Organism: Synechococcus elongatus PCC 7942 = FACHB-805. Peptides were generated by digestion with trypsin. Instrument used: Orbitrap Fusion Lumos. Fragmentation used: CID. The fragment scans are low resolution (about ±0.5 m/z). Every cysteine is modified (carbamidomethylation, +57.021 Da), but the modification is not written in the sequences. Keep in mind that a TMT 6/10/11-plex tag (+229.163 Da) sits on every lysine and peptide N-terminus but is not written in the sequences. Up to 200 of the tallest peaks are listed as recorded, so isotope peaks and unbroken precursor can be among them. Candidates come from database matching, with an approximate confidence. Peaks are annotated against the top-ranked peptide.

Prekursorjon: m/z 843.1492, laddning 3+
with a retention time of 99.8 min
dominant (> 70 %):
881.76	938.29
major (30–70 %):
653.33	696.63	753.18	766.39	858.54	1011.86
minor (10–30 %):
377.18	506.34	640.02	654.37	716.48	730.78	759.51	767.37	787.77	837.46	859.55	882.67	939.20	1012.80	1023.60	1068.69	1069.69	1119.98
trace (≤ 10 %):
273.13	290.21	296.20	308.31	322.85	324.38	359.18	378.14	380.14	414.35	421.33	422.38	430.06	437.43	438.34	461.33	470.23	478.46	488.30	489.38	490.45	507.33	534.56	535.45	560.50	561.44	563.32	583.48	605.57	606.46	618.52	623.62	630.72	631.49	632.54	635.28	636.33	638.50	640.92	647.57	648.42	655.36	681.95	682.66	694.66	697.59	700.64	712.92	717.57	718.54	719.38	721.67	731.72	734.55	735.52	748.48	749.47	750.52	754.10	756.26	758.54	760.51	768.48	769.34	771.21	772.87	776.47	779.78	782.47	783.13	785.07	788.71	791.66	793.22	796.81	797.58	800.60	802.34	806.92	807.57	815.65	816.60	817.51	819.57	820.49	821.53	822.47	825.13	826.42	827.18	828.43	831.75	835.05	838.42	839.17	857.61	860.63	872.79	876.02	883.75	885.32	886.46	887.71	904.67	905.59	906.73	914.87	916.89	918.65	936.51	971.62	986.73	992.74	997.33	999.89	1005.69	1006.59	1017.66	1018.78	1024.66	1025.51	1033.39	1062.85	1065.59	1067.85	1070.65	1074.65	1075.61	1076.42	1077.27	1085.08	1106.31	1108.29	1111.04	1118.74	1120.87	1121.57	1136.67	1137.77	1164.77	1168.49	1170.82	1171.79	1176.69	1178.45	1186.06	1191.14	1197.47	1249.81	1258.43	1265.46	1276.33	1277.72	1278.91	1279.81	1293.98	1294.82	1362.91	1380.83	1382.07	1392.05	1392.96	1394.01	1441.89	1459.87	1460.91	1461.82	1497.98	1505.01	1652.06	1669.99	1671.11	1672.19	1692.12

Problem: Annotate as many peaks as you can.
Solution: [(290.21, "y2 +DR"), (377.18, "y3 +S"), (506.34, "y4 +E"), (653.33, "y5 +F"), (766.39, "y6 +L"), (837.46, "y7 +A"), (936.51, "y8 +V"), (1023.60, "y9 +S"), (1136.67, "y10 +L"), (1459.87, "y13 +PLI"), (730.78, "y13 2+"), (1669.99, "y15 +PL"), (759.51, "b5"), (858.54, "b6 +V"), (1068.69, "b8 +PL"), (1278.91, "b10 +PL"), (640.02, "b10 2+"), (696.63, "b11 2+ +I"), (753.18, "b12 2+ +L"), (796.81, "b13 2+ +S"), (881.76, "b15 2+ +VA"), (938.29, "b16 2+ +L"), (1011.86, "b17 2+ +F"), (1076.42, "b18 2+ +E"), (1119.98, "b19 2+ +S"), (488.30, "y4-H2O"), (635.28, "y5-H2O"), (748.48, "y6-H2O"), (820.49, "y7-NH3"), (787.77, "b13-H2O 2+"), (378.14, "y3 iso1"), (489.38, "y4-H2O iso1"), (507.33, "y4 iso1"), (654.37, "y5 iso1"), (749.47, "y6-H2O iso1"), (760.51, "b5 iso1"), (767.37, "y6 iso1"), (821.53, "y7-NH3 iso1"), (838.42, "y7 iso1"), (859.55, "b6 iso1"), (1024.66, "y9 iso1"), (1069.69, "b8 iso1"), (1279.81, "b10 iso1"), (1460.91, "y13 iso1"), (1671.11, "y15 iso1")]

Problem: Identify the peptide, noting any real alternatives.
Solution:
  TTQAQVPLPLILSVALFESDR [99%]

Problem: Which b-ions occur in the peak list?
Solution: b5, b6, b8, b10, b11, b12, b13, b15, b16, b17, b18 and b19.

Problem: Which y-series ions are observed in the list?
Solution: y2, y3, y4, y5, y6, y7, y8, y9, y10, y13 and y15.

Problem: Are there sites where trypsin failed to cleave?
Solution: Missed cleavages: none.

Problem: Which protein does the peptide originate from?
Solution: CobW C-terminal domain-containing protein (Synpcc7942_0956, Q31PN3), residues 197 to 217.